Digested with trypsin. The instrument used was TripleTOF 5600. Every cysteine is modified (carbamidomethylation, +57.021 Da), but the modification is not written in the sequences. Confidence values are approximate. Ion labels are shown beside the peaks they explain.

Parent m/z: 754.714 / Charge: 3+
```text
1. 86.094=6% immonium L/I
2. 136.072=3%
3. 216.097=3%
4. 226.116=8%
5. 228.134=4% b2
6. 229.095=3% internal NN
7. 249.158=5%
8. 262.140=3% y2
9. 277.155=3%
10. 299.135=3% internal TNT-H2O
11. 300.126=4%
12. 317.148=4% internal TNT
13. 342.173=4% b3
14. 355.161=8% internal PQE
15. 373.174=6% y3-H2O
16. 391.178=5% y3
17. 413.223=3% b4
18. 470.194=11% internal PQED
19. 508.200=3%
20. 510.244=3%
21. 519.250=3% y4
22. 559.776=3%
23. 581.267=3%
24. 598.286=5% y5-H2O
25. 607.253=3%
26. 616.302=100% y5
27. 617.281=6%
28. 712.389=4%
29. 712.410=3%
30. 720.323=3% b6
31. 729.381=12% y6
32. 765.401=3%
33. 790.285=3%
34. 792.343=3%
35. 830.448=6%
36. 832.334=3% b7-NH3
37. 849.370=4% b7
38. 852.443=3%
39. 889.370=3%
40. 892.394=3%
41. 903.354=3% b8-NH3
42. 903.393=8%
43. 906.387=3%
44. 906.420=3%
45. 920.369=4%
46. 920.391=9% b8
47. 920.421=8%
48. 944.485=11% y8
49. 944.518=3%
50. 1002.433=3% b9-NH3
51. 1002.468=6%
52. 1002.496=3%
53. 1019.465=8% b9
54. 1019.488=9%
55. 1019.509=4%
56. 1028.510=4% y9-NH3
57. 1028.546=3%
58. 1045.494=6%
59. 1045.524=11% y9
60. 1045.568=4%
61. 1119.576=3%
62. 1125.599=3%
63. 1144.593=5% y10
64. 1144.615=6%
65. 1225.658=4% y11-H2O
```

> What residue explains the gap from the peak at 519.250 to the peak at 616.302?
A gap of 97.052 fits proline (P), residue mass 97.053.

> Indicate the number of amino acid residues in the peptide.
Number of residues: 20.

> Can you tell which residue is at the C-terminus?
Lysine [K].

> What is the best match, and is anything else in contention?
1. INNACFEAVVVTNTIPQEDK (confidence 0.99)

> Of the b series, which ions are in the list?
b2, b3, b4, b6, b7, b8 and b9.

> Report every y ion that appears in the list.
y2, y3, y4, y5, y6, y8, y9 and y10.